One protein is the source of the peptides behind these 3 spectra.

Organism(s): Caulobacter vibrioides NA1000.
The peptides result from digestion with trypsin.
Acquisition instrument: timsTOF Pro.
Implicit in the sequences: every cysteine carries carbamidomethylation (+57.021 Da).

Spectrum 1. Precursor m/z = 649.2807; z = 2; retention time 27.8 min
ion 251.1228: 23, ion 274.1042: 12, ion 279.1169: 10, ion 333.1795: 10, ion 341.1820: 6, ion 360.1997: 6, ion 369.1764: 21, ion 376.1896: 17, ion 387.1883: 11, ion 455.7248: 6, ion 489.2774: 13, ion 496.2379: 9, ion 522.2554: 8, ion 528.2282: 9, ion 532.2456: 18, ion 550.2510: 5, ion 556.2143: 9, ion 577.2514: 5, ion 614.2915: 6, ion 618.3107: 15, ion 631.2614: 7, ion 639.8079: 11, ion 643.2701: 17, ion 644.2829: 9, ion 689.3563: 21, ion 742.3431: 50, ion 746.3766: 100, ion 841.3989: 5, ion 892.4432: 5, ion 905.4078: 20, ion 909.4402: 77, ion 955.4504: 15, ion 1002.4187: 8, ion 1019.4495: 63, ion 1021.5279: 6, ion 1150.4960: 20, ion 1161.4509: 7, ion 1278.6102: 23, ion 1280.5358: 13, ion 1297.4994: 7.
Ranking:
#1 FMNYVM(ox)YEGK (near certain, 99%)
Assignments: a2 251.1228; b2 279.1169; y3 333.1795; y4 496.2379; a4 528.2282; b4 556.2143; y5 643.2701; y6 742.3431; y7 905.4078; y8-CH4SO 955.4504; y8-NH3 1002.4187; y8 1019.4495; y9 1150.4960

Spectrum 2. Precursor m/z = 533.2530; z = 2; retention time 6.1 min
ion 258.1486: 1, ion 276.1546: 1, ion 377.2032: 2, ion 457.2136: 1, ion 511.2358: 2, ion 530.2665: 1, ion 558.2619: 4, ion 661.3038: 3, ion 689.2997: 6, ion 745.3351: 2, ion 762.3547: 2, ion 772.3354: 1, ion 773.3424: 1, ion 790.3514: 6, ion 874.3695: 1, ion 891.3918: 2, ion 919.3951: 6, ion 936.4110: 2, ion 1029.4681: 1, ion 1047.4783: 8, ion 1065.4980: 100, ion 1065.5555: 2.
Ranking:
#1 RGENTMTEK (near certain, 99%)
Assignments: y2-H2O 258.1486; y2 276.1546; y3 377.2032; b4 457.2136; a5 530.2665; b5 558.2619; a6 661.3038; b6 689.2997; a7 762.3547; b7-H2O 772.3354; b7 790.3514; y8-H2O 891.3918; b8 919.3951; p 1065.4980

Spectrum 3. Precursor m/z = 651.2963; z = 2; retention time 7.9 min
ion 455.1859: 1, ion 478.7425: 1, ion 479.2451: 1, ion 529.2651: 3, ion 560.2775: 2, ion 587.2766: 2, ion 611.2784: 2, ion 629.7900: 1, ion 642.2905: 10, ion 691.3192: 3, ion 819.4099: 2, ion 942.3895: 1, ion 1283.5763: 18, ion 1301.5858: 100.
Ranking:
#1 EDTHKMAEANR (near certain, 99%)
Assignments: y8++ 478.7425; y8++ 13C 479.2451; y9++ 529.2651; y5 560.2775; b5 611.2784; p-H2O++ 642.2905; y6 691.3192; y7 819.4099; b8 942.3895; p 1301.5858

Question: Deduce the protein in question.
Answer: Small ribosomal subunit protein uS7 (rpsG, B8H415).

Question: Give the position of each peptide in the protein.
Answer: FMNYVMYEGK (26-35), RGENTMTEK (112-120), EDTHKMAEANR (140-150).

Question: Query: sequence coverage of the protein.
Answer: Coverage = 30/157 residues = 19%.